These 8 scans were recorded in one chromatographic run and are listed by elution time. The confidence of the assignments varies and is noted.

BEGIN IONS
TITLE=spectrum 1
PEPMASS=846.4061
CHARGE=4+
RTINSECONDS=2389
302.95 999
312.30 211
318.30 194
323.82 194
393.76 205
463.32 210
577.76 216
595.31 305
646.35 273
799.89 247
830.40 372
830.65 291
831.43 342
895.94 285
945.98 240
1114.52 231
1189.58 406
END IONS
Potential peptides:
#1 SVSHENKEQDSYSVESEKKPEVM(+15.99)APVSSTR isolated at M+2: 60%
Annotated peaks: 646.35 (y6) | 1189.58 (y11) | 595.31 (y11++) | 831.43 (y15++) | 895.94 (y16++) | 577.76 (b10++)

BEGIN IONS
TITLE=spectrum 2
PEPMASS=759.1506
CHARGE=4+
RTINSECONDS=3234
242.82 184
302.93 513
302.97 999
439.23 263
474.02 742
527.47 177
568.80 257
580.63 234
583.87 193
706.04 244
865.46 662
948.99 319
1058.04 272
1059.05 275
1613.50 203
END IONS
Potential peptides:
#1 SLTHPPTIAPEGSRPQGGLPSSKLDSGFAK isolated at M+1: 60%
Annotated peaks: 865.46 (y8) | 568.80 (y11++) | 1058.04 (y21++) | 439.23 (b4) | 948.99 (b19++)

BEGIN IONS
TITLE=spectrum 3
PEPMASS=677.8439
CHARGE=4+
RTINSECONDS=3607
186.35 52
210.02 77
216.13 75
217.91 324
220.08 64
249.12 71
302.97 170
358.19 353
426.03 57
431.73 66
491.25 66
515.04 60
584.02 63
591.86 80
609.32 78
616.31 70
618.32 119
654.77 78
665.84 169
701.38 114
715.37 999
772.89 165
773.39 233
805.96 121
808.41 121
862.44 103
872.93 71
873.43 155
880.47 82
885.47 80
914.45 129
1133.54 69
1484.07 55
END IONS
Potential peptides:
#1 SKGLSMDRELVNVDAETFPGTQGQK isolated at M+1: 90%
Annotated peaks: 618.32 (y6) | 715.37 (y7) | 358.19 (y7++) | 862.44 (y8) | 431.73 (y8++) | 216.13 (b2) | 665.84 (b12++) | 772.89 (b14++) | 808.41 (b15++) | 872.93 (b16++) | 914.45 (b17-H2O++) | 249.12 (TF internal) | 773.39 (b14++ iso1) | 873.43 (b16++ iso1)

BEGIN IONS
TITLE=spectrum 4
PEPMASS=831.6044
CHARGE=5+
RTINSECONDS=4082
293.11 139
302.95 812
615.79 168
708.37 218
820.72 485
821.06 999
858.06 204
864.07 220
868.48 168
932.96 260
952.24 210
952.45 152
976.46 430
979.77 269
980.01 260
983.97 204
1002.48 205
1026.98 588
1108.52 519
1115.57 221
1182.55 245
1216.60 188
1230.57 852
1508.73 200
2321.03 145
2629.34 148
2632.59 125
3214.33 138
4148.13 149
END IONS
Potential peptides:
#1 AIYDIERPDLITYEPFYTSGYDDKQERQSLGESPR isolated at M+2: 60%
Annotated peaks: 976.46 (y17++) | 1026.98 (y18++) | 1108.52 (y19++) | 1230.57 (y21++) | 820.72 (y21+++) | 821.06 (y21+++ iso1)

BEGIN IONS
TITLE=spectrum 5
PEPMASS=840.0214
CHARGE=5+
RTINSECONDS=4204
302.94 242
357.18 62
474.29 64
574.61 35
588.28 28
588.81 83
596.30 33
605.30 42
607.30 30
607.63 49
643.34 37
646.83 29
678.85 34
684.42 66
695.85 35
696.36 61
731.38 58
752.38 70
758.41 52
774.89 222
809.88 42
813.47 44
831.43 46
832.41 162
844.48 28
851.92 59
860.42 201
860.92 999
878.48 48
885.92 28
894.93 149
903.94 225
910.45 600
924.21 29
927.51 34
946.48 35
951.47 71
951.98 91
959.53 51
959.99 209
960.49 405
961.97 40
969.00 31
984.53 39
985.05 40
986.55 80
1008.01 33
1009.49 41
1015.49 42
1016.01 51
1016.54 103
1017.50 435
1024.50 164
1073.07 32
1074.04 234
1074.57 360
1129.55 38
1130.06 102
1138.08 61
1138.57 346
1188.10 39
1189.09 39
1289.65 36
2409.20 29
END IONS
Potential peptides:
#1 GLFRPIENKDDAFTDSLQLDVVGDSAVDEFEKQRPSR isolated at M+2: 99%
Annotated peaks: 588.81 (y9++) | 695.85 (y11++) | 731.38 (y12++) | 774.89 (y13++) | 832.41 (y14++) | 860.92 (y15++) | 910.45 (y16++) | 607.30 (y16+++) | 959.99 (y17++) | 1017.50 (y18++) | 1074.04 (y19++) | 1138.08 (y20++) | 474.29 (b4) | 684.42 (b6) | 813.47 (b7) | 927.51 (b8) | 643.34 (b11++) | 678.85 (b12++) | 752.38 (b13++) | 860.42 (b15++) | 903.94 (b16++) | 960.49 (b17++) | 1024.50 (b18++) | 1138.57 (b20++) | 1188.10 (b21++) | 851.92 (b15-NH3++) | 894.93 (b16-H2O++) | 951.47 (b17-H2O++) | 951.98 (b17-NH3++) | 1015.49 (b18-H2O++) | 1016.01 (b18-NH3++) | 1129.55 (b20-H2O++) | 1130.06 (b20-NH3++) | 357.18 (IEN internal) | 607.63 (y16+++ iso1)

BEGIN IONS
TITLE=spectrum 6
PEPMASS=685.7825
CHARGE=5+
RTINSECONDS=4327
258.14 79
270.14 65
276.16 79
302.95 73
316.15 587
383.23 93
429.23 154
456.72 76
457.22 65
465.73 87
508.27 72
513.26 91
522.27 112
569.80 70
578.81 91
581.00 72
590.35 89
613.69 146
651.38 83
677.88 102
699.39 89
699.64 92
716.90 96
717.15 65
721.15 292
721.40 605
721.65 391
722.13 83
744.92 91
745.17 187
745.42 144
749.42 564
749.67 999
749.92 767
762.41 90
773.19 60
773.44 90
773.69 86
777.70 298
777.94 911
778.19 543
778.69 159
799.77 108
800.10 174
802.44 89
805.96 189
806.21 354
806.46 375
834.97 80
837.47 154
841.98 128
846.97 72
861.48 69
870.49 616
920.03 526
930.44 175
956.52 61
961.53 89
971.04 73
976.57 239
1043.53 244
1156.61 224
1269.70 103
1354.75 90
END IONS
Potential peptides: unidentified

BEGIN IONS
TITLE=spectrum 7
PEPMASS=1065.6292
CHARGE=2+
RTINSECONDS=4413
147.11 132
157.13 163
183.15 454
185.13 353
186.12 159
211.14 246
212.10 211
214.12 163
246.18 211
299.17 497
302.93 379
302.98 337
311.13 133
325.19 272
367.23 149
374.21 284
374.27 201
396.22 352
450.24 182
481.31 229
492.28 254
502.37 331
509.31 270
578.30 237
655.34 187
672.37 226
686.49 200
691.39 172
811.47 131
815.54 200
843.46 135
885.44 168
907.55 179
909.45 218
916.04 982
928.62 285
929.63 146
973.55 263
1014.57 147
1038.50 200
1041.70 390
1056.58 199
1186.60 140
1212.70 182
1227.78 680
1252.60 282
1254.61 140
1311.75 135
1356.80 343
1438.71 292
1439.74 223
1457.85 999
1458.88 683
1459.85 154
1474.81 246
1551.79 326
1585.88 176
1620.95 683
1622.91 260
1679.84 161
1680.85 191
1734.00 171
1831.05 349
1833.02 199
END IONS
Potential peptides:
#1 LANPLYTEWILEAIKKVK isolated at M+1: 99%
Annotated peaks: 147.11 (y1) | 246.18 (y2) | 374.27 (y3) | 502.37 (y4) | 686.49 (y6) | 815.54 (y7) | 928.62 (y8) | 1041.70 (y9) | 1227.78 (y10) | 1356.80 (y11) | 1457.85 (y12) | 1620.95 (y13) | 1734.00 (y14) | 1831.05 (y15) | 916.04 (y15++) | 185.13 (b2) | 299.17 (b3) | 396.22 (b4) | 509.31 (b5) | 672.37 (b6) | 492.28 (b5-NH3) | 655.34 (b6-NH3) | 885.44 (b8-NH3) | 157.13 (a2) | 481.31 (a5) | 183.15 (PL-CO internal) | 211.14 (PL internal) | 212.10 (NP internal) | 325.19 (NPL internal) | 374.21 (PLY internal)

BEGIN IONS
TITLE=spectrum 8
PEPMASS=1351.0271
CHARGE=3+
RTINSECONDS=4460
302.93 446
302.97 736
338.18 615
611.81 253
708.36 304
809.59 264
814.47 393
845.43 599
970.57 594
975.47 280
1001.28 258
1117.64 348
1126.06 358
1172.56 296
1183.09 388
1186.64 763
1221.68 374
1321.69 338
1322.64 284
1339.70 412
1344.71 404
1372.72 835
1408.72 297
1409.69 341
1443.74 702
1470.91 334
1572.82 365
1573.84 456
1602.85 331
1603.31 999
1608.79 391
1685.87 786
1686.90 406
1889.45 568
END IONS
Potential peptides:
#1 SHILEQHPHTLDLSPSEKSN(+0.98)ILEAWSEGVALLQDVR isolated at M+1: 75%
#2 SHILEQHPHTLDLSPSEKSNILEAWSEGVALLQDVR isolated at M+2: 15%
The extra dalton could be deamidation or an isotope peak.
Annotated peaks (best match): 814.47 (y7) | 970.57 (y9) | 1186.64 (y11) | 1372.72 (y12) | 1443.74 (y13) | 1572.82 (y14) | 1685.87 (y15) | 1321.69 (y24++) | 1603.31 (y29++) | 338.18 (b3) | 708.36 (b6) | 845.43 (b7) | 1408.72 (b12) | 1608.79 (b14) | 1183.09 (b21++) | 1339.70 (b24++)

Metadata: organism=Homo sapiens. Affinity purification–mass spectrometry to identify interaction partners of the histone acetyltransferase KAT6A. FLAG-HA-tagged wild-type KAT6A, a winged helix WH1 KQ-AA DNA-binding mutant and a FLAG-HA-GFP control were stably expressed in HEK293 cells and immunoprecipitated, in biological triplicates. Conditions of this sample: strain: HEK293; material: cells; extract: FLAG immunoprecipitation. The sample was digested using trypsin. Run on Q Exactive HF, fragmented with HCD.